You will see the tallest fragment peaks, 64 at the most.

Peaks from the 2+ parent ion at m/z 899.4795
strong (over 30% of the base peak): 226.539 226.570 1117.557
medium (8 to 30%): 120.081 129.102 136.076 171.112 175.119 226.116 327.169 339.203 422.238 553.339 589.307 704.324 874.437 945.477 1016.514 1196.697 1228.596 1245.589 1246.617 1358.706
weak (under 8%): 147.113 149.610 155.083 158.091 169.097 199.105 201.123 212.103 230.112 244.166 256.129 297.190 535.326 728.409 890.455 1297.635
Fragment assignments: 175.119 (y1 +R), 589.307 (y6), 704.324 (y7 +D), 874.437 (y9 +GL), 945.477 (y10 +A), 1016.514 (y11 +A), 1117.557 (y12 +T), 1358.706 (y14 +LQ), 199.105 (b2 +TP), 256.129 (b3 +G), 327.169 (b4 +A), 553.339 (b6 +LL), 158.091 (y1-NH3), 1228.596 (y13-NH3), 422.238 (b5-H2O), 535.326 (b6-H2O), 171.112 (a2), 155.083 (int(PG)), 212.103 (int(QT-H2O)), 226.116 (int(PGA)), 230.112 (int(QT)), 339.203 (int(PGAL))
Best hit: TPGALLQTAAGLDNVSGGR
ID confidence: firm
Other possibilities: none close
Mods: none; Calculated mass: 1796.9381 Da; Error: +3.5 ppm; Matched intensity: 49%; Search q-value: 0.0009; Neutral mass: 1796.944 Da; Residues whose order the peaks leave open: T1-P2, G11-L12, N14-G18

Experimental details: Sample details: material: tomb wall material. The peptides come from proteins digested with trypsin. Instrument used: Orbitrap Exploris 480. Fragmentation used: HCD.